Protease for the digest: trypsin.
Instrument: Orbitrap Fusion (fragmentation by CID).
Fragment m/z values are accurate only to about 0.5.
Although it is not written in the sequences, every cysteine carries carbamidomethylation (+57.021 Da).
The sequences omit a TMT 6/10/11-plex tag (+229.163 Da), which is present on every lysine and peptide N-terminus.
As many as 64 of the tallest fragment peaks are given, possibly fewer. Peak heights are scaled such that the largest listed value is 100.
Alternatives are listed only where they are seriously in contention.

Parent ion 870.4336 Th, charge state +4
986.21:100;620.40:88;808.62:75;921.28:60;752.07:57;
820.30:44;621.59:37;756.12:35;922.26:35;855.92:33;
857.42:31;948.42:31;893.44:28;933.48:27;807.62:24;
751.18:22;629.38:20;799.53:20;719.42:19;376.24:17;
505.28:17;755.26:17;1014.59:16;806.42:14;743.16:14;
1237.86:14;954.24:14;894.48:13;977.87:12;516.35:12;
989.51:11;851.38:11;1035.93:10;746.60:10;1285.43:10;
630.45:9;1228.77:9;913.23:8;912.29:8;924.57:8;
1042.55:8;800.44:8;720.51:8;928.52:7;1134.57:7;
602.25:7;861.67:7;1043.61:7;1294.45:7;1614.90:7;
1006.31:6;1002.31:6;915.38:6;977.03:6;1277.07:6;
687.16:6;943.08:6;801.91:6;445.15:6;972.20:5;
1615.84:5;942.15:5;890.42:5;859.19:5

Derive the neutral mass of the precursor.
The m/z less the proton mass (1.00728), all multiplied by 4, is 3477.705 Da.

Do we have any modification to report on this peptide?
None.

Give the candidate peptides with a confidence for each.
SQALGNQNSENEILLEGDDDTLSSVDEK
Confidence: 0.99
Not ruled out: none found

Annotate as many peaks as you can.
y1 376.24, b2 445.15, y2 505.28, b3 516.35, y3-H2O 602.25, y3 620.40, y3 iso1 621.59, b4 629.38, b4 iso1 630.45, y4 719.42, y4 iso1 720.51, y12^2+ 755.26, y5 806.42, y6 893.44, y6 iso1 894.48, b15^2+ 921.28, b7 928.52, y16^2+ or y7-NH3 989.51, b8 1042.55, b13 1614.90, b13 iso1 1615.84

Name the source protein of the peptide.
Lipopolysaccharide-responsive and beige-like anchor protein (LRBA, P50851), residues 2042 to 2069.